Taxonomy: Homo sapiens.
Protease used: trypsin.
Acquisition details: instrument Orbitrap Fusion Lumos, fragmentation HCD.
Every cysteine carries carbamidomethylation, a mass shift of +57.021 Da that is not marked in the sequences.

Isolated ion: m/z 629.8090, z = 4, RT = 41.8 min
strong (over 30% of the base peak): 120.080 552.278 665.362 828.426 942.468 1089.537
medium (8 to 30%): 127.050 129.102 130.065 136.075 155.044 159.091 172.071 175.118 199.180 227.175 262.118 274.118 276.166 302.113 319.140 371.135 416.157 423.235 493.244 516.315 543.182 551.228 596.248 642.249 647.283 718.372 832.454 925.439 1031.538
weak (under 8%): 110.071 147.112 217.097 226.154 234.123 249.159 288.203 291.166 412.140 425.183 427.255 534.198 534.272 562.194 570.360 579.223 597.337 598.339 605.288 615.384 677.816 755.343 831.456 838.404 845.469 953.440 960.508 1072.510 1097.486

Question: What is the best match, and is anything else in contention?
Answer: HCNMVLENVKEMWTEVPKSGK
Conf.: 99%

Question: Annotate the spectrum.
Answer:
imm. H 110.071
y(1)-18 129.102
y(1) 147.112
imm. W 159.091
y(3) 291.166
b(3) 412.140
y(8)^2+ 423.235
y(5) 516.315
b(4) 543.182
y(6) 615.384
b(5) 642.249
b(11)^2+ 677.816
b(6) 755.343
y(8) 845.469
y(9) 1031.538
b(9) 1097.486
Likely also present: GNFNYIEFTR (2+, m/z 630.80): b(2) 172.071, y(1) 175.118, y(2) 276.166, b(3) 319.140, y(4) 552.278, b(5) 596.248, y(5) 665.362, y(6) 828.426, y(7) 942.468, y(8) 1089.537